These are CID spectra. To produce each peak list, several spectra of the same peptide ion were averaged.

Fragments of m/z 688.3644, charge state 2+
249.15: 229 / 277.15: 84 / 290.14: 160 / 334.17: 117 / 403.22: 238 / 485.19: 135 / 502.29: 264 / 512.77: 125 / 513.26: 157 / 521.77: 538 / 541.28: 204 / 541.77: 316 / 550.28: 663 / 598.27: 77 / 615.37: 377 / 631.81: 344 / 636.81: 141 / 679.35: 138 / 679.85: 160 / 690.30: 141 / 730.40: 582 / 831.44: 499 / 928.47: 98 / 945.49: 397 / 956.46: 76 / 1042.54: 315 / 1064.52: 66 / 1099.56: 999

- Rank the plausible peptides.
  1. LYGPNTDLVIDR, 99%

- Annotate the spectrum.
  290.14 y2+ | 403.22 y3+ | 502.29 y4+ | 615.37 y5+ | 730.40 y6+ | 831.44 y7+ | 945.49 y8+ | 1042.54 y9+ | 521.77 y9++ | 1099.56 y10+ | 550.28 y10++ | 631.81 y11++ | 277.15 b2+ | 334.17 b3+ | 928.47 y8-NH3+ | 512.77 y9-H2O++ | 513.26 y9-NH3++ | 541.28 y10-H2O++ | 541.77 y10-NH3++ | 956.46 b9-NH3+ | 249.15 a2+ | 679.35 precursor-H2O++ | 679.85 precursor-NH3++

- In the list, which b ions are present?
  b2 and b3.